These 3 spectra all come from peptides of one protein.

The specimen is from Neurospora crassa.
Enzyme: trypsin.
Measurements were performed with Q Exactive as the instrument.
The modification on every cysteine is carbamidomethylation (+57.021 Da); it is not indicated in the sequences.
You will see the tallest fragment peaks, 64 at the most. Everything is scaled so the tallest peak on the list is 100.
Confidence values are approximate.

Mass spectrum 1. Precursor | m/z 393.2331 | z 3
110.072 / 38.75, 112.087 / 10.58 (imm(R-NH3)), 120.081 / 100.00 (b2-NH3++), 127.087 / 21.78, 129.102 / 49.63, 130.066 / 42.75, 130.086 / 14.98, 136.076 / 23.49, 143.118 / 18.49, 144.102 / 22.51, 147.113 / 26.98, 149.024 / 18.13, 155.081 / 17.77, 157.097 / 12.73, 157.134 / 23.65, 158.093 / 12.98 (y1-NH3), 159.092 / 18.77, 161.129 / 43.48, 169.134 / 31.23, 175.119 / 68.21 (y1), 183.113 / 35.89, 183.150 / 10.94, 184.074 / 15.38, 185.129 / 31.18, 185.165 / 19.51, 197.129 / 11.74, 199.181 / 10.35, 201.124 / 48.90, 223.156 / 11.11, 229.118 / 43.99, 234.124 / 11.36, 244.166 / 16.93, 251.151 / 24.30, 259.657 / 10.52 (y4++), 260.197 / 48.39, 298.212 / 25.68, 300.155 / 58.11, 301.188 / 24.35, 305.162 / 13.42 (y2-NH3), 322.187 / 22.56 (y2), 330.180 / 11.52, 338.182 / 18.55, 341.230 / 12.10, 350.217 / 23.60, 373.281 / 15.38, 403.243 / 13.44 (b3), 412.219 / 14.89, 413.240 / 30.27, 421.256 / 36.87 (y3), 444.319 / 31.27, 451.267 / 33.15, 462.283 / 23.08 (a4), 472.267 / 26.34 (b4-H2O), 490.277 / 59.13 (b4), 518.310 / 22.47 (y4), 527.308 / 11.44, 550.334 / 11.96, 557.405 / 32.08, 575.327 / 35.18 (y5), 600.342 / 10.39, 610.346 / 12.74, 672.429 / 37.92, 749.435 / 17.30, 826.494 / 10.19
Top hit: RVFSIGPVFR (prob. 99%)

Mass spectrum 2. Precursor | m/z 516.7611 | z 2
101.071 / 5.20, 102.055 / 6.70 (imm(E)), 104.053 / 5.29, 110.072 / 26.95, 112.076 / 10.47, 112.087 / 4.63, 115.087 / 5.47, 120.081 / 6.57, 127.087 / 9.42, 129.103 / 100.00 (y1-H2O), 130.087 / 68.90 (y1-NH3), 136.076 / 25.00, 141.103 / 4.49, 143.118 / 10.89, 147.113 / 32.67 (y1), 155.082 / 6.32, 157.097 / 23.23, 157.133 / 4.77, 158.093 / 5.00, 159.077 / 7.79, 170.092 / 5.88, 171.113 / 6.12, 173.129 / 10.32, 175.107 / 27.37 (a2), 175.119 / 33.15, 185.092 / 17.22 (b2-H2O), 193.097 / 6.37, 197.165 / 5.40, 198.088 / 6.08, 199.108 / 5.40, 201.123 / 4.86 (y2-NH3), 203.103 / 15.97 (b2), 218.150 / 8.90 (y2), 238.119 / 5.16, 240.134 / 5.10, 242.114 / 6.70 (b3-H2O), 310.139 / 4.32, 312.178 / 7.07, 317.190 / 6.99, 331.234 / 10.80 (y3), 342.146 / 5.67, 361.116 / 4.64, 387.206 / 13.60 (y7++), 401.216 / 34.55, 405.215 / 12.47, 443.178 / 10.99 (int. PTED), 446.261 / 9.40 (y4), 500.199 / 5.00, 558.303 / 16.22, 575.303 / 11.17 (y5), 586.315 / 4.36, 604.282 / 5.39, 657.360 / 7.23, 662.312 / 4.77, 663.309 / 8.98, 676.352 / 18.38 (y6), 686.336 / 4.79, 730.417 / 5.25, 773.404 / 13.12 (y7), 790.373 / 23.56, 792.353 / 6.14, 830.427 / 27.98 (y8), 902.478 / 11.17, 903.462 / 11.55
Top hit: TTGPTEDLAK (prob. 99%)

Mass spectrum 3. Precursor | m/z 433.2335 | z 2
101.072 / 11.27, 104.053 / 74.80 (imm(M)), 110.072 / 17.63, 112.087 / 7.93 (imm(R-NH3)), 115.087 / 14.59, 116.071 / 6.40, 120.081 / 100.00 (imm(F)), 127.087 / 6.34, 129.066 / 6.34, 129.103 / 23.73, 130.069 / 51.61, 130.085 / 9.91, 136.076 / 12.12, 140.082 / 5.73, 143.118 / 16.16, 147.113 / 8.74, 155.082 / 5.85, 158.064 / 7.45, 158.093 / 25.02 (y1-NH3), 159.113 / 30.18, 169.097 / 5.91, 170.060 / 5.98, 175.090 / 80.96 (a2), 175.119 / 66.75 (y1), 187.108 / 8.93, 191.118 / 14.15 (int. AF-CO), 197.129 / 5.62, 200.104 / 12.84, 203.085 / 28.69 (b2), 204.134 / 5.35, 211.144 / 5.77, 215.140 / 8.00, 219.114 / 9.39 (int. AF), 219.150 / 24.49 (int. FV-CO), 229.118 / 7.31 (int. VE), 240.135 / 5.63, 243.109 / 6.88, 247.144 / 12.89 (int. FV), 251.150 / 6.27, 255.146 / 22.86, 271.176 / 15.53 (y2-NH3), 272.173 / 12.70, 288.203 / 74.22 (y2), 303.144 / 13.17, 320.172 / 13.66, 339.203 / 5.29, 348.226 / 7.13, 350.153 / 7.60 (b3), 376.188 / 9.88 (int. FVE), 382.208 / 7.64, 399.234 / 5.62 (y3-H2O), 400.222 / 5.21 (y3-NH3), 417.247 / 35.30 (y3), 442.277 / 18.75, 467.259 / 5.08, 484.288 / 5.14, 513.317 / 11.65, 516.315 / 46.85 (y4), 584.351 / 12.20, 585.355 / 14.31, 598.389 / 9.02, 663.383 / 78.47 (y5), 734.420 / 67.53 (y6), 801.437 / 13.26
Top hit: MAFVELR (prob. 99%)

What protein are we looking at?
Aspartate--tRNA ligase, cytoplasmic (NCU00915, Q7SFD2).

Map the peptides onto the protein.
TTGPTEDLAK (73-82), MAFVELR (134-140), RVFSIGPVFR (348-357).

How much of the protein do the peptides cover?
27 of 594 residues (5%).